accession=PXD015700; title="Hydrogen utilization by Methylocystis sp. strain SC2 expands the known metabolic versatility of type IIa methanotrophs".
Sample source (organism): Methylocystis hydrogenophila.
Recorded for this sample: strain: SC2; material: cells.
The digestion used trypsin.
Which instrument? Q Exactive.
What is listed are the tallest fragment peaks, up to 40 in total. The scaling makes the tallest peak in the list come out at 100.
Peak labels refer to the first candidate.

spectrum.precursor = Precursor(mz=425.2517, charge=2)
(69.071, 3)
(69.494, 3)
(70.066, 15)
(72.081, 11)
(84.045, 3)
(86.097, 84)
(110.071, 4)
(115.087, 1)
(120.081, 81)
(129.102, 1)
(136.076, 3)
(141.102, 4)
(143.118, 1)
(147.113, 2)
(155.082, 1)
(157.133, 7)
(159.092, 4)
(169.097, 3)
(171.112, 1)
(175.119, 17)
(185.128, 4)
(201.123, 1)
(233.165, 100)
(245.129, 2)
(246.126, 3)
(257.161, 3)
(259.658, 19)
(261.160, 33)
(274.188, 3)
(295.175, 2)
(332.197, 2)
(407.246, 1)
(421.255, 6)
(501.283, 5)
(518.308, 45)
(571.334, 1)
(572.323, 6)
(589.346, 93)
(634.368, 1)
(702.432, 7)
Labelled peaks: a2 233.165, y5 589.346, imm. L/I 86.097, imm. F 120.081, y4 518.308, b2 261.160, y4^2 259.658, y1 175.119, imm. P 70.066, imm. V 72.081, internal IA-CO 157.133, y6 702.432, y3 421.255, y5-NH3 572.323, y4-NH3 501.283, internal AP-CO 141.102, internal IA 185.128, internal AP 169.097, y2-NH3 257.161, y2 274.188, internal PF 245.129, b3 332.197, y5^2 295.175
Top hit: FIAPFVR
Confidence in the match: very high
Other candidates: -
Elemental formula: C43H64N10O8; Monoisotopic mass: 848.4909 Da; Mass error: -2.4 ppm; Intensity explained: 94%; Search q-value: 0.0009; Measured neutral mass: 848.489 Da